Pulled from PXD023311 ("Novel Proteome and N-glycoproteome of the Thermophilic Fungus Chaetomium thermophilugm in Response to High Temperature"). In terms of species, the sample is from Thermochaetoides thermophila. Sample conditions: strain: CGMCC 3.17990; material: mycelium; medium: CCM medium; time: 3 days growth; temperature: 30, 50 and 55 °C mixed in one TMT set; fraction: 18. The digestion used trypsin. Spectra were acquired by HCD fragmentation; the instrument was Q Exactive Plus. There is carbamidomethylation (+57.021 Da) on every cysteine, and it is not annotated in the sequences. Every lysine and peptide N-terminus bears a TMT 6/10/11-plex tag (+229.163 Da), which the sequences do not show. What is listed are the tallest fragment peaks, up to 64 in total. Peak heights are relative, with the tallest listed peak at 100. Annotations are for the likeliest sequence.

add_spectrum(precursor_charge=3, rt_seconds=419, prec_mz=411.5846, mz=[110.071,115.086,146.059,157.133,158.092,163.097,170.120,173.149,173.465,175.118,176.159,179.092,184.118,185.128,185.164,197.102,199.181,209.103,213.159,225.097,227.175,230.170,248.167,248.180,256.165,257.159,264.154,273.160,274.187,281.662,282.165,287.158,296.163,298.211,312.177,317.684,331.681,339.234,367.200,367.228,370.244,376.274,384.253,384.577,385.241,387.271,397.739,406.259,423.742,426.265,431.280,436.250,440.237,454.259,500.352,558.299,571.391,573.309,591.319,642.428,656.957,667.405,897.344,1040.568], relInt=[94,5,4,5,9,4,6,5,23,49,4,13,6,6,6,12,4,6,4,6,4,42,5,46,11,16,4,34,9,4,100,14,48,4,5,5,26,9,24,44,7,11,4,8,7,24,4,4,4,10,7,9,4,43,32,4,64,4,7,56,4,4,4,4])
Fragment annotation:
175.118,y1
274.187,y2
387.271,y3
500.352,y4
571.391,y5
642.428,y6
367.228,b1
184.118,b1++
454.259,b2
591.319,b3
296.163,b3++
331.681,b4++
367.200,b5++
423.742,b6++
158.092,y1-NH3
257.159,y2-NH3
370.244,y3-NH3
436.250,b2-H2O
573.309,b3-H2O
287.158,b3-H2O++
339.234,a1
426.265,a2
157.133,AI-CO internal
185.128,AI internal
185.164,IV-CO internal
197.102,SH-CO internal
199.181,II-CO internal
209.103,HA internal
213.159,IV internal
225.097,SH internal
227.175,II internal
256.165,AAI internal
298.211,AII internal
110.071,imm H
230.170,tag ion
Best candidate: HSHAAIIVR (very strong)
Modified residues: only the fixed ones; Precursor mass error: -2.6 ppm; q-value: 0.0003; Protein's organism: Chaetomium thermophilum; Order not shown by the fragments: none